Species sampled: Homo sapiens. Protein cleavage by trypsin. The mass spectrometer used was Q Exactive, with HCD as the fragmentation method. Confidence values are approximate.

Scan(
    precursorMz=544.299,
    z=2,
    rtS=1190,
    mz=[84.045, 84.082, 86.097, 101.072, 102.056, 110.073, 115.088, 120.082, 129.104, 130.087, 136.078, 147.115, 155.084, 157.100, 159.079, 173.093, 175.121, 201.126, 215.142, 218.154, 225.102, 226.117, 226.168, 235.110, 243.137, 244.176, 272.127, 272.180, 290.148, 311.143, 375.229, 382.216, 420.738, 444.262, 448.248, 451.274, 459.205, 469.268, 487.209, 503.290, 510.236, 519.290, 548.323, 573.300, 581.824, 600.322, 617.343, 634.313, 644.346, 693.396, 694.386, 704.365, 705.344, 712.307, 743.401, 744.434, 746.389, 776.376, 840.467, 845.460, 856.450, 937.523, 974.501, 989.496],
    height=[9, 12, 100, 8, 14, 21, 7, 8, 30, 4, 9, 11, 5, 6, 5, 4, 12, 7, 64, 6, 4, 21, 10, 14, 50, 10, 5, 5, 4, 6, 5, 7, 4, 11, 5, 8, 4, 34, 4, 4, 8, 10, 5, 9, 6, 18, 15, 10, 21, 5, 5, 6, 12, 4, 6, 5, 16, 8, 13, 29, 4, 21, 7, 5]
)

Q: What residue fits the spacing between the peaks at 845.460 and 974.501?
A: Here the gap is 129.041, a match for glutamate (E) with its residue mass of 129.043.

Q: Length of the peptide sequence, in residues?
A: Peptide length = 9 residues.

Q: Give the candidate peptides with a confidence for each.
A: LEVENQSLR (99%)

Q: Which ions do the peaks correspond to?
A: immonium E-H2O at 84.045, immonium L/I at 86.097, immonium Q at 101.072, immonium E at 102.056, y1 at 175.121, a2 at 215.142, b2 at 243.137, y4 at 503.290, y5-NH3 at 600.322, y5 at 617.343, y6 at 746.389, y7 at 845.460, y8 at 974.501

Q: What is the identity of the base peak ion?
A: The ion immonium L/I gives the peak at m/z 86.097; it corresponds to the immonium ion of leucine or isoleucine.

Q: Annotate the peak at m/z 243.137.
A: m/z 243.137 is labelled b2, which refers to the first 2 residues (LE), charge 1+.

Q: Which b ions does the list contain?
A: b2.

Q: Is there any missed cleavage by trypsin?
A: None were missed.